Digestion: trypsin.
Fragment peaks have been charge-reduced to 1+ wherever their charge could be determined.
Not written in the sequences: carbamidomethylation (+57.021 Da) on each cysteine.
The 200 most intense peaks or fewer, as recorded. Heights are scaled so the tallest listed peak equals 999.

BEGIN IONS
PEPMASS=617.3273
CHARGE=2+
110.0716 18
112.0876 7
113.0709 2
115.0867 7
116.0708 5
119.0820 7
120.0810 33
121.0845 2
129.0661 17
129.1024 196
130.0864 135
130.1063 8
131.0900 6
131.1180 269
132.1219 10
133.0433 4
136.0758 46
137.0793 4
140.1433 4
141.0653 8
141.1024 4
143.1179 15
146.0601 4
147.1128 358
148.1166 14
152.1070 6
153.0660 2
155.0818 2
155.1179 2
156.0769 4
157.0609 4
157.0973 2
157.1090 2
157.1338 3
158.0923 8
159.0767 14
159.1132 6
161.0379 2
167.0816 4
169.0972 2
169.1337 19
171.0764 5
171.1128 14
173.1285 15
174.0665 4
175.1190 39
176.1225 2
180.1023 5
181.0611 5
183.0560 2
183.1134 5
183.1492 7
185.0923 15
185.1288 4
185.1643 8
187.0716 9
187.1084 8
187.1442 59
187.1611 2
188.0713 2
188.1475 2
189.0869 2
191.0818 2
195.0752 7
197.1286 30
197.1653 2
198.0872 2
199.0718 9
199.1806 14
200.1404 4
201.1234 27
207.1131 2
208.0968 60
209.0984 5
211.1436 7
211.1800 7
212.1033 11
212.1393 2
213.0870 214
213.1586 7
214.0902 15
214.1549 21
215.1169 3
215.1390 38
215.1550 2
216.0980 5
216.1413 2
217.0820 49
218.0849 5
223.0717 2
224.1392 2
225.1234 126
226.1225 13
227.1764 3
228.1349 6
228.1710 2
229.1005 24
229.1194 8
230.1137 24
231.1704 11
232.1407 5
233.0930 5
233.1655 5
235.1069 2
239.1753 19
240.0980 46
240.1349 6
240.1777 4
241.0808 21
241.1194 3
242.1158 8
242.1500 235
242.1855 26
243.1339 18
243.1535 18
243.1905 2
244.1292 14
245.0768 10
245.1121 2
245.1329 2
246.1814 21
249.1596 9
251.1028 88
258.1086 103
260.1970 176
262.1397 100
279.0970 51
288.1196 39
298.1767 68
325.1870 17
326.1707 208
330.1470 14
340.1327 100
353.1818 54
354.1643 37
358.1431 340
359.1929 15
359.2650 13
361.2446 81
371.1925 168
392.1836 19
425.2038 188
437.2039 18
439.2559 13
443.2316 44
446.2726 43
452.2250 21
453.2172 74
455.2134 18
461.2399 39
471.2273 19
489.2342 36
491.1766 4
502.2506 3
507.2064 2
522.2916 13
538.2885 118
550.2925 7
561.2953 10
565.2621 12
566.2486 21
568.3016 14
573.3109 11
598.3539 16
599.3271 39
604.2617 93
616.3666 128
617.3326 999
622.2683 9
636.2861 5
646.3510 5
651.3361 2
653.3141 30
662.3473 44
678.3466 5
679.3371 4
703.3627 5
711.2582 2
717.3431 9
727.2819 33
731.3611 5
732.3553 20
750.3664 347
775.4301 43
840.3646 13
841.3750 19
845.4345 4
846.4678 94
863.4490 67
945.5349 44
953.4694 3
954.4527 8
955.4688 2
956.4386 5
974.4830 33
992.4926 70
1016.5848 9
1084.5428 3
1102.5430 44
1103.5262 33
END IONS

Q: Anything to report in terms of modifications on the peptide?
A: Nope.

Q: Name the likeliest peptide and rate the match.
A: LQELPDIYDK [probable]

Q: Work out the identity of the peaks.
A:
y1-H2O 129.1024
y1-NH3 130.0864
y1-H2O iso1 130.1063
y1-NH3 iso1 131.0900
imm. Y 136.0758
imm. Y iso1 137.0793
y1 147.1128
y1 iso1 148.1166
a2 214.1549
b2-H2O 224.1392
b2-NH3 225.1234
b2 242.1500
b2 iso1 243.1535
y2-H2O 244.1292
y2-NH3 245.1121
y2-H2O iso1 245.1329
y2 262.1397
internal-LPD 326.1707
b3-H2O 353.1818
b3-NH3 354.1643
b3 371.1925
internal-DIY 392.1836
y3 425.2038
internal-LPDI 439.2559
internal-ELPD 455.2134
internal-PDIY 489.2342
internal-DIYD 507.2064
y4 538.2885
internal-PDIYD 604.2617
y5-NH3 636.2861
y5 653.3141
b6-H2O 678.3466
y6-H2O 732.3553
y6 750.3664
y7-H2O 845.4345
y7 863.4490
b8-NH3 955.4688
y8-H2O 974.4830
y8 992.4926
y9-H2O 1102.5430
y9-NH3 1103.5262

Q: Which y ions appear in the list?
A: y1, y2, y3, y4, y5, y6, y7 and y8.